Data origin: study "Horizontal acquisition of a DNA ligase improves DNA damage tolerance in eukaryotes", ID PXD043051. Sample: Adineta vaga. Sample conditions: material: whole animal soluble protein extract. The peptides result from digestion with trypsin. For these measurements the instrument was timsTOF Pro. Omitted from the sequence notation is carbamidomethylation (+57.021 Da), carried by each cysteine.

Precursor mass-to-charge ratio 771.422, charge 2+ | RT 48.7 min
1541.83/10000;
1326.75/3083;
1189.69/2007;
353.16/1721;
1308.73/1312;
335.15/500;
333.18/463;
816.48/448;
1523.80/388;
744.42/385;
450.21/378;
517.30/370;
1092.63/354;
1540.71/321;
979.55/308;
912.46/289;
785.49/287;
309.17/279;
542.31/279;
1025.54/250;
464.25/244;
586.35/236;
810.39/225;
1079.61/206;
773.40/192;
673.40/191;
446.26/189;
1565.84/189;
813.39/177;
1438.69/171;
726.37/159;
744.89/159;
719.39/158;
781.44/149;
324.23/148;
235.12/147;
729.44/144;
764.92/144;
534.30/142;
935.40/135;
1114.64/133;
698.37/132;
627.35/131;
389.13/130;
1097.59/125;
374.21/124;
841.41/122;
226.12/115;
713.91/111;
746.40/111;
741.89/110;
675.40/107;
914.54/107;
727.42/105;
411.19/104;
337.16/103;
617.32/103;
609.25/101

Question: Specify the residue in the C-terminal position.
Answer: Lysine, i.e. K.

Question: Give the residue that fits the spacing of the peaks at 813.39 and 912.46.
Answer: Gap 99.07: valine (V), residue mass 99.07.

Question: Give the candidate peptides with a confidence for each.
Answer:
1. SQHPLYSVIALGEK: 99%

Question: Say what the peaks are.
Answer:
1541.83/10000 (parent);
1326.75/3083 (y12);
1189.69/2007 (y11);
353.16/1721 (b3);
1308.73/1312 (y12-18);
335.15/500 (b3-18);
333.18/463 (y3);
816.48/448 (y8);
1523.80/388 (unassigned);
744.42/385 (unassigned);
450.21/378 (b4);
517.30/370 (y5);
1092.63/354 (y10);
1540.71/321 (unassigned);
979.55/308 (y9);
912.46/289 (b8);
785.49/287 (unassigned);
309.17/279 (unassigned);
542.31/279 (unassigned);
1025.54/250 (b9);
464.25/244 (unassigned);
586.35/236 (unassigned);
810.39/225 (unassigned);
1079.61/206 (unassigned);
773.40/192 (unassigned);
673.40/191 (int(PLYSVI));
446.26/189 (y4);
1565.84/189 (unassigned);
813.39/177 (b7);
1438.69/171 (unassigned);
726.37/159 (b6);
744.89/159 (unassigned);
719.39/158 (y13-17^2);
781.44/149 (unassigned);
324.23/148 (unassigned);
235.12/147 (int(HP));
729.44/144 (y7);
764.92/144 (unassigned);
534.30/142 (unassigned);
935.40/135 (unassigned);
1114.64/133 (unassigned);
698.37/132 (b13^2);
627.35/131 (unassigned);
389.13/130 (unassigned);
1097.59/125 (unassigned);
374.21/124 (unassigned);
841.41/122 (unassigned);
226.12/115 (unassigned);
713.91/111 (unassigned);
746.40/111 (unassigned);
741.89/110 (unassigned);
675.40/107 (unassigned);
914.54/107 (unassigned);
727.42/105 (unassigned);
411.19/104 (unassigned);
337.16/103 (unassigned);
617.32/103 (unassigned);
609.25/101 (unassigned)

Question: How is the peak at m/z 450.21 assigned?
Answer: That's b4 at m/z 450.21, in other words the first 4 residues (SQHP), charge 1+.

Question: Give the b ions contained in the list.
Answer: b3, b4, b6, b7, b8, b9 and b13.

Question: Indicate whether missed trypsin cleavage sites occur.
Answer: No, none.